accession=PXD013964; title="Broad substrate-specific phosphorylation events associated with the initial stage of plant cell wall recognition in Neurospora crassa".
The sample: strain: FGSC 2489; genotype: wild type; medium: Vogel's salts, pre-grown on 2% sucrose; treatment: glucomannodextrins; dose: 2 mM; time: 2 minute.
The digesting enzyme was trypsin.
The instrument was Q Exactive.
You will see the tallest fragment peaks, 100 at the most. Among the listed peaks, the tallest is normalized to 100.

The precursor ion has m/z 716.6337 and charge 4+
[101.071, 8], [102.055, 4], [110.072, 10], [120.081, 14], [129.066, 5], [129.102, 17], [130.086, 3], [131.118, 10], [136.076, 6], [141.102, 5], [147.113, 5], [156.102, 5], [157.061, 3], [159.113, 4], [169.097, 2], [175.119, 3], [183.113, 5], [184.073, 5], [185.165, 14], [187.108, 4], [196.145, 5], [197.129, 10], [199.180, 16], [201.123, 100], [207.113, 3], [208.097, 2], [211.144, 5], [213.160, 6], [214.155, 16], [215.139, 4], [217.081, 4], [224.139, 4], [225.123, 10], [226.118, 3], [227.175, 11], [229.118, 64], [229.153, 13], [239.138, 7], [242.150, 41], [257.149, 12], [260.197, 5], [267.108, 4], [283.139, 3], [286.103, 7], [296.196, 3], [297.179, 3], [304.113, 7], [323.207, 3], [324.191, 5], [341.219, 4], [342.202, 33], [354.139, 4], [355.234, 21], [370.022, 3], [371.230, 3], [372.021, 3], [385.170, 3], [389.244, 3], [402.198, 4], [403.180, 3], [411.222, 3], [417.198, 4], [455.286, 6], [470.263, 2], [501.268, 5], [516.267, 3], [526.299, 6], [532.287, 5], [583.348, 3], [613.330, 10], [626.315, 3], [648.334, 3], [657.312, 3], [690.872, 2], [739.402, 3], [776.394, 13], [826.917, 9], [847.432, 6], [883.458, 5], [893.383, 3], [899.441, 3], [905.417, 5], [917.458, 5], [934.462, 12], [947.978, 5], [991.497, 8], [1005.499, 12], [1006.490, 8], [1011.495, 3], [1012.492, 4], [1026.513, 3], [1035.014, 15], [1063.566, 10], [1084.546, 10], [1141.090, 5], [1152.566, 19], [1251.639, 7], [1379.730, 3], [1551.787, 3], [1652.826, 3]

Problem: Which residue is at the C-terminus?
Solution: K, that is, lysine.

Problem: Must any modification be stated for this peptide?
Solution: No, none.

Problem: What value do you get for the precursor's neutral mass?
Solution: M = (m/z − 1.00728) × 4 = 2862.506 Da.

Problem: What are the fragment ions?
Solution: 147.113 [y1 +K], 260.197 [y2 +L], 526.299 [y4 +HE], 613.330 [y5 +S], 776.394 [y6 +Y], 847.432 [y7 +A], 934.462 [y8 +S], 1005.499 [y9 +A], 1152.566 [y10 +F], 1251.639 [y11 +V], 1379.730 [y12 +K], 1551.787 [y14 +GD], 1652.826 [y15 +T], 826.917 [y15^2], 883.458 [y16^2 +I], 947.978 [y17^2 +E], 991.497 [y18^2 +S], 1035.014 [y19^2 +S], 1084.546 [y20^2 +V], 1141.090 [y21^2 +I], 229.118 [b2 +DI], 342.202 [b3 +I], 455.286 [b4 +L], 583.348 [b5 +Q], 129.102 [y1-H2O], 130.086 [y1-NH3], 371.230 [y3-H2O], 324.191 [b3-H2O], 201.123 [a2], 159.113 [int. VS-CO], 169.097 [int. VS-H2O], 185.165 [int. IV-CO], 187.108 [int. VS], 197.129 [int. IT-H2O], 199.180 [int. II-CO], 213.160 [int. IV], 214.155 [int. LQ-CO], 215.139 [int. IT], 217.081 [int. SE], 227.175 [int. II], 242.150 [int. LQ], 267.108 [int. HE], 286.103 [int. SSE-H2O], 304.113 [int. SSE], 341.219 [int. QIV], 354.139 [int. SHE], 355.234 [int. ILQ], 402.198 [int. TGDK], 403.180 [int. VSSE], 417.198 [int. SSEI], 101.071 [Q immonium], 102.055 [E immonium], 110.072 [H immonium], 120.081 [F immonium], 136.076 [Y immonium]

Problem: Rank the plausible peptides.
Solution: DIILQIVSSEITGDKVFASAYSHELK - 99%

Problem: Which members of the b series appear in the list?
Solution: b2, b3, b4 and b5.

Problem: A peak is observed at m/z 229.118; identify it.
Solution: mz=229.118; ion=b2; description=the first 2 residues (DI), charge 1+

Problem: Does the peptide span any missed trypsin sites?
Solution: 1: after K15.

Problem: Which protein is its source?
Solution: Large ribosomal subunit protein uL18 (rpl-5, O59953), residues 59 to 84.